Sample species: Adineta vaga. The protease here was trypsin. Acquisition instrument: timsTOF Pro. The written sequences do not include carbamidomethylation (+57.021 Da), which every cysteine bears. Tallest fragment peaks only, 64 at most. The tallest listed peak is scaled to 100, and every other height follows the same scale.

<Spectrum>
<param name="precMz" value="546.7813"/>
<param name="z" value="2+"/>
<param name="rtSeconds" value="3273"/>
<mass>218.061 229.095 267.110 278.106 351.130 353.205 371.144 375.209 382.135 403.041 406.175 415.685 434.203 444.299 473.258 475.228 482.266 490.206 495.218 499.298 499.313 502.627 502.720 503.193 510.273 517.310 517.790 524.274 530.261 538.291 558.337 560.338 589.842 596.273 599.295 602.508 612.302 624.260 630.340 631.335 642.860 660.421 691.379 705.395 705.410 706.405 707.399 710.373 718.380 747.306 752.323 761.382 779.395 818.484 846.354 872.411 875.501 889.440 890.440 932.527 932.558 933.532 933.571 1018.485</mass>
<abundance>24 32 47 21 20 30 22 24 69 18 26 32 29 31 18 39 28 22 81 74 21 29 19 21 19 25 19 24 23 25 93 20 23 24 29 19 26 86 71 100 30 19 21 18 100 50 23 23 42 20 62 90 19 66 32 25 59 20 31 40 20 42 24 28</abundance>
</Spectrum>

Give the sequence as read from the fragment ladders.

Precursor m/z = 546.7813, charge = 2+, neutral mass = 1091.548 Da.

y series, read from the C-terminus, beginning at water plus a proton (19.018):
y? 444.299: +425.281 = a gap, left open
y? 558.337: +114.038 = N
y? 705.410: +147.073 = F
y? 818.484: +113.074 = L/I
y? 875.501: +57.017 = G
y? 932.527: +57.026 = G
From the last y ion to the intact peptide (MH+): 160.03 = C(+57.02)

From these steps alone: CGGLFN<425.281>. I and L are not distinguished.

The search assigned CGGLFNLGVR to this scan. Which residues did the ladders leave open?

425.281 Da is LGVR, whose residues add up to 425.275.
The peptide's calculated mass is 1091.555 Da.

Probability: 0.90
Labelled peaks: y4 = 444.299, y5 = 558.337, y6 = 705.410, y6++ = 353.205, y7 = 818.484, y8 = 875.501, y9 = 932.527, b2 = 218.061, y9 13C = 933.532